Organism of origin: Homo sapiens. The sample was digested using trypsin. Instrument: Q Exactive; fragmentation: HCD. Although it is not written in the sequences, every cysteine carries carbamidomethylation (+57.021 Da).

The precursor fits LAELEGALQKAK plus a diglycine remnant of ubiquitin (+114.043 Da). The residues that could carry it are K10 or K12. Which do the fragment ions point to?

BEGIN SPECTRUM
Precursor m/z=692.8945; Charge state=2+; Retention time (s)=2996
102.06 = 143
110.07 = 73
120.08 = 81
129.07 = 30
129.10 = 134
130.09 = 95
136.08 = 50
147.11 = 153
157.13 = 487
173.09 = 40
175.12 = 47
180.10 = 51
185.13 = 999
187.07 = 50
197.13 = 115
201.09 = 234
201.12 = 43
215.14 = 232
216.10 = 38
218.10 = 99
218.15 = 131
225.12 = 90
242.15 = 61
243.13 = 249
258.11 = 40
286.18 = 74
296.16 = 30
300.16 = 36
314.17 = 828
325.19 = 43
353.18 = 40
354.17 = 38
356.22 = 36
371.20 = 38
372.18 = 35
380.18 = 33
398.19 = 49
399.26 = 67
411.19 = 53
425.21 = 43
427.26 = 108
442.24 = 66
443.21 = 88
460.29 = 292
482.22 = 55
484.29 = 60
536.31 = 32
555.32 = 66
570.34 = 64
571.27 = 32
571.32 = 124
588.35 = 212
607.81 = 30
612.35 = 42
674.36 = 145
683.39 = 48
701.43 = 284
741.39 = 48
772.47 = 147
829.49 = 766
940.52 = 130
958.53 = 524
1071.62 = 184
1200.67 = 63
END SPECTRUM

The site that agrees with y_1 at 147.11 and y_2 at 218.15 is K10 and not K12. The modification is placed on K10, which gives LAELEGALQK(+114.04)AK.

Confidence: confident
Annotation:
y_1: 147.11
y_2: 218.15
y_3: 460.29
y_4: 588.35
y_5: 701.43
y_6: 772.47
y_7: 829.49
y_8: 958.53
y_9: 1071.62
y_9^2: 536.31
y_10: 1200.67
b_2: 185.13
b_3: 314.17
b_4: 427.26
y_1-H2O: 129.10
y_1-NH3: 130.09
y_2-NH3: 201.12
y_4-H2O: 570.34
y_4-NH3: 571.32
y_8-H2O: 940.52
b_3-H2O: 296.16
a_2: 157.13
a_3: 286.18
a_4: 399.26
int. GA: 129.07
int. AE-CO: 173.09
int. EG: 187.07
int. AE: 201.09
int. EL-CO: 215.14
int. EL-H2O: 225.12
int. LQ: 242.15
int. EL: 243.13
int. EGA: 258.11
int. LEG: 300.16
int. ELE-H2O: 354.17
int. LEGA: 371.20
int. ELE: 372.18
int. QK(+114.04)A: 442.24
int. AELE: 443.21
int. LQK(+114.04): 484.29
int. ALQK(+114.04): 555.32
imm. E: 102.06